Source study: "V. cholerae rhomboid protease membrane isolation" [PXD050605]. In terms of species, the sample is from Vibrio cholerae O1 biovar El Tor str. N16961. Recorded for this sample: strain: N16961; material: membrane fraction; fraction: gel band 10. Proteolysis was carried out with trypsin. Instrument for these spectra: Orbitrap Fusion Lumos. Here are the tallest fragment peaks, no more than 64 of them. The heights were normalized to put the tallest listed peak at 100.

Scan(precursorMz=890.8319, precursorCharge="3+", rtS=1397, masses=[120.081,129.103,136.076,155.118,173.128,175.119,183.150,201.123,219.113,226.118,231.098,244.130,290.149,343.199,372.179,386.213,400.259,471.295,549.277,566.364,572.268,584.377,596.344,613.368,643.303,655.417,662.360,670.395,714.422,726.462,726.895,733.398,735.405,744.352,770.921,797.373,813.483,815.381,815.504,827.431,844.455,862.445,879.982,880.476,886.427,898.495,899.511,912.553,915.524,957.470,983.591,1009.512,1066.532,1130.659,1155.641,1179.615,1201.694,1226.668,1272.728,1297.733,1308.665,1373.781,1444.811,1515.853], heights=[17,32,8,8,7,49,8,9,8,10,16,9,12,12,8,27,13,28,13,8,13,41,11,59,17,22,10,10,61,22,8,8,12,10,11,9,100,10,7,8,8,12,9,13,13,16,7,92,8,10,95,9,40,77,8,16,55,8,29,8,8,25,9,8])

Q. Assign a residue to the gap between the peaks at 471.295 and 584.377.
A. Between the peaks lies a gap of 113.082, matching leucine or isoleucine (L/I), for which the residue mass is 113.084.

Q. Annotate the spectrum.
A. y7 at 813.48; y9 at 983.59; y8 at 912.55; y10 at 1130.66; y6 at 714.42; y5 at 613.37; y11 at 1201.69; y1 at 175.12; b6 at 584.38; y12 at 1272.73; b5 at 471.30; y13 at 1373.78; b8 at 726.46; b7 at 655.42; immonium F at 120.08; b10 at 898.50; b10-H2O at 880.48; b4 at 400.26; internal-TVAA at 343.20; y2 at 290.15; b16^2 at 735.41; b17^2 at 770.92; y5-NH3 at 596.34; internal-DK at 244.13; y14 at 1444.81; internal-TV at 201.12; b19^2 at 879.98; b18^2 at 844.46; internal-AF at 219.11; y15 at 1515.85; b13 at 1226.67; b14 at 1297.73; b16-NH3^2 at 726.90; b6-H2O at 566.36; b12 at 1155.64; internal-TV-CO at 173.13

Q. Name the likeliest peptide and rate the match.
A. KTVAAIAAGDKEAATAAFAVVTPILDR
Conf.: 99%

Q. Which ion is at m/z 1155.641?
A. m/z 1155.641 is assigned as b12, that is, the first 12 residues (KTVAAIAAGDKE), charge 1+.

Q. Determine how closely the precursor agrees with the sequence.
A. By calculation the m/z is 890.8323, which means an error of -0.5 ppm.

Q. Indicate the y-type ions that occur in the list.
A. y1, y2, y5, y6, y7, y8, y9, y10, y11, y12, y13, y14 and y15.